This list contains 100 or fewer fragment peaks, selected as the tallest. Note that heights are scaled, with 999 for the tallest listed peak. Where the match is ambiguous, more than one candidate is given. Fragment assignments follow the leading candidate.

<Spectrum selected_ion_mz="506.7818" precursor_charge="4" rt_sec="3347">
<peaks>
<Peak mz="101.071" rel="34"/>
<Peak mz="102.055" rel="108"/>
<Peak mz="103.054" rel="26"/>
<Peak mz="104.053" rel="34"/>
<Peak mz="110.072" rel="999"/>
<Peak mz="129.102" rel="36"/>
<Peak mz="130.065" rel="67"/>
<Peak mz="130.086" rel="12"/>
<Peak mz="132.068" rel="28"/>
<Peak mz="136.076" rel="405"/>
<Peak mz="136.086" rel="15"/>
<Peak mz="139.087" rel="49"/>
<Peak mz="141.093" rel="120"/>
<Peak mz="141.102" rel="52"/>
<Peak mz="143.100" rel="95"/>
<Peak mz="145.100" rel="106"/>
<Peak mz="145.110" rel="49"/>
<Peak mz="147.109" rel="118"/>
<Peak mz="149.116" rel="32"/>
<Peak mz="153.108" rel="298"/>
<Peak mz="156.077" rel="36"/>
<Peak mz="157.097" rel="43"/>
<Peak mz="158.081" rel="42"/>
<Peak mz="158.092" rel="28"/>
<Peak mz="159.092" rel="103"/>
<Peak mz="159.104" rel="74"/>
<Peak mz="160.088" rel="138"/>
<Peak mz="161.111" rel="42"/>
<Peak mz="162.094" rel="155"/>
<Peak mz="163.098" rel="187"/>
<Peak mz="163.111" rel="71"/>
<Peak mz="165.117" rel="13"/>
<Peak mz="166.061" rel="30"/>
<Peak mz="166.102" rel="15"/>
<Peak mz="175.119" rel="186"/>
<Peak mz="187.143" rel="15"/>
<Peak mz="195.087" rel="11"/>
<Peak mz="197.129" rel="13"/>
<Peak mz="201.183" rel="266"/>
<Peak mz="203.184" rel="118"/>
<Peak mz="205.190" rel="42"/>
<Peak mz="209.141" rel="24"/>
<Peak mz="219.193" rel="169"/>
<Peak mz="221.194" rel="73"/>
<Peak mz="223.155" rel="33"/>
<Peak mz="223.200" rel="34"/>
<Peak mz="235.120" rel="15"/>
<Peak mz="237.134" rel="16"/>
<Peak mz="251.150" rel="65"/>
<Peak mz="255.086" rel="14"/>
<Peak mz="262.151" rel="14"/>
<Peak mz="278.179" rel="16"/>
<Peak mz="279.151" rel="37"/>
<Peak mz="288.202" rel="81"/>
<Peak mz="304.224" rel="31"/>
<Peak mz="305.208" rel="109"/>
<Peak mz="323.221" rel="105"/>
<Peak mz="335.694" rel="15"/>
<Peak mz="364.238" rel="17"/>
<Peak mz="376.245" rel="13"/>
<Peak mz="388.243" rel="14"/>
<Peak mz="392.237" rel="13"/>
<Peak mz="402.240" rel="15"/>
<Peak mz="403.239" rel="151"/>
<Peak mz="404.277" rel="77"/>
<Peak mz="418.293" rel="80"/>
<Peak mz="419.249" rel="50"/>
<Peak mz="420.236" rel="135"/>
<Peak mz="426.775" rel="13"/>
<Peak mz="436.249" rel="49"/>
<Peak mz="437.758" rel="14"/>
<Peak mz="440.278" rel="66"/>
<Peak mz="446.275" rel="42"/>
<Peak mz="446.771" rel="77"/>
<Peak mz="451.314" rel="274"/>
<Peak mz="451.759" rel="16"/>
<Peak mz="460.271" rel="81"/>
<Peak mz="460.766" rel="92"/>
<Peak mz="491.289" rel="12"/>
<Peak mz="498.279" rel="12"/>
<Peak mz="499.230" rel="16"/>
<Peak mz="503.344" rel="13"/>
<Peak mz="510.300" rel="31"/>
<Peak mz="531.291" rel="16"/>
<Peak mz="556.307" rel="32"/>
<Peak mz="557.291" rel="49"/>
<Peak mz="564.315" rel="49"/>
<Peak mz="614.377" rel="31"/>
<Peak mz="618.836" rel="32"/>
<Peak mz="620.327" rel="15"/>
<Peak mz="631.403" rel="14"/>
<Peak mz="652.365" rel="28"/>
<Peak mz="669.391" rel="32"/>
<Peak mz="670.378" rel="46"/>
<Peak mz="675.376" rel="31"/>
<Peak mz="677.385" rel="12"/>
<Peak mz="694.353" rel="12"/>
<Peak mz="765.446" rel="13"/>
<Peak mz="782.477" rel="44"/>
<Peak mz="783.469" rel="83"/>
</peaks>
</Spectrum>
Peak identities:
y1+ +K[iTRAQ8plex]: 451.314
y2+ +Y: 614.377
b1+ +[iTRAQ8plex]-N[Deamidated]: 420.236
b2+ +H: 557.291
b2++: 279.151
b3+ +L: 670.378
b3++: 335.694
b4+ +L: 783.469
b4++: 392.237
b5++ +H: 460.766
b6++ +V: 510.300
b3-H2O+: 652.365
b4-H2O+: 765.446
b5-H2O++: 451.759
Imm-E: 102.055
Imm-H: 110.072
Imm-Y: 136.076
whole tag: 305.208
Suggested sequence: [iTRAQ8plex]-N[Deamidated]HLLHVFDEYK[iTRAQ8plex] (very strong)
Molecular formula: C80[13C]14H142N22[15N]2O25; Monoisotopic mass: 2023.0988 Da; Mass error: -0.4 ppm; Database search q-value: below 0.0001; From protein: Annexin A4 (ANXA4, P09525); Position in protein: 203-213; Organism: Homo sapiens; Neutral mass: 2023.098 Da; Residues whose order the peaks leave open: F7-E9

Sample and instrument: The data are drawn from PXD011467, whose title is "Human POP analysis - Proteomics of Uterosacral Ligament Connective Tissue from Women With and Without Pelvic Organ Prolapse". The analysed material came from Homo sapiens. Experimental condition: material: uterosacral ligament connective tissue. Peptides were produced with trypsin as the protease. Acquisition instrument: Q Exactive.